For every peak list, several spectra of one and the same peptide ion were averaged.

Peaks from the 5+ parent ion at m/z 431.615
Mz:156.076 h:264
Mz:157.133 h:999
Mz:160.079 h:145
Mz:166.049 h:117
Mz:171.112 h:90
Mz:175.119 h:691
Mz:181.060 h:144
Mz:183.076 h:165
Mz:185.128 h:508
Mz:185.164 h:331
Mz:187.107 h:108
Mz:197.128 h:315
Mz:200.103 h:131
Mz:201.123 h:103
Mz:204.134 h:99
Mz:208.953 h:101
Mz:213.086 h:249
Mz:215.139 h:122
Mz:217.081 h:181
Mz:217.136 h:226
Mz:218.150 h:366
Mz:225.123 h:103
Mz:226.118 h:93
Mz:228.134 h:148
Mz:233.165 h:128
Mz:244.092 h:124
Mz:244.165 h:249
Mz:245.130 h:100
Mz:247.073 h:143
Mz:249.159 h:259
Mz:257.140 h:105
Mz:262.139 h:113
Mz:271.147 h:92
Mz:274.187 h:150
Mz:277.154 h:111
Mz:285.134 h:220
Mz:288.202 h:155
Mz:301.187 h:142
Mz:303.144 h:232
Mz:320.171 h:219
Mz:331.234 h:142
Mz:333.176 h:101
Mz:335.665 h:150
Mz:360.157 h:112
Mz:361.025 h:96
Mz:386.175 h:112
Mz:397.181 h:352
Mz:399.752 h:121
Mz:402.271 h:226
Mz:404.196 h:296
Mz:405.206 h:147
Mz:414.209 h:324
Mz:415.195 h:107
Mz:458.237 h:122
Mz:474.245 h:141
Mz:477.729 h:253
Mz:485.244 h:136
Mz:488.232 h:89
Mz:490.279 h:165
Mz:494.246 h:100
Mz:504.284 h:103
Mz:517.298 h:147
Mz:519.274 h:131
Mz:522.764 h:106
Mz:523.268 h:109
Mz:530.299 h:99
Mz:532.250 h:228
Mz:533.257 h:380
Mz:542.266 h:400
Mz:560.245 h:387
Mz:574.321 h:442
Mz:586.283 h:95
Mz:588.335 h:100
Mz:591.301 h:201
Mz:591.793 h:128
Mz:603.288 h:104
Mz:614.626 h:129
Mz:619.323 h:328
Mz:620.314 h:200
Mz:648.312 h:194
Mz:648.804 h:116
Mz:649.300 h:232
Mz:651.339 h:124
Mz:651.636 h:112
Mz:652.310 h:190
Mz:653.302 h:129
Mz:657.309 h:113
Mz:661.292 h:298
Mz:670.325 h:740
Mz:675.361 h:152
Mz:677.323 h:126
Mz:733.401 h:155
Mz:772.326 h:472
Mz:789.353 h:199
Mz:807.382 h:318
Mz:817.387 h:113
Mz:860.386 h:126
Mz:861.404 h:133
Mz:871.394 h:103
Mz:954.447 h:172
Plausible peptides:
1. LAQERYPDVQFHQTREH (confidence 99%)
Modifications: none
Chemical formula: C94H140N30O29
Cleavages seen: 8 of 16
From protein: Peptide chain release factor RF3 (prfC, P0A7I4)
Residues: 513-529
Protein's organism: Escherichia coli
Stretches of unproven order: L1-A2, E4-P7, D8-Q10, T14-E16
Peaks accounted for: y1 at 156.076, a2 at 157.133, b2 at 185.128, y5++ at 335.665, y6++ at 404.196, internal QER at 414.209, y7++ at 477.729, internal AQER at 485.244, internal HQTR at 523.268, internal RYPD at 532.250, y4 at 542.266, b10-H2O++ at 591.793, y14+++ at 614.626, y10++ at 648.804, y5-H2O at 652.310, y5-NH3 at 653.302, y15+++ at 657.309, y5 at 670.325, y6 at 807.382, y7 at 954.447

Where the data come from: The material is from Escherichia coli. Dissociation method: HCD.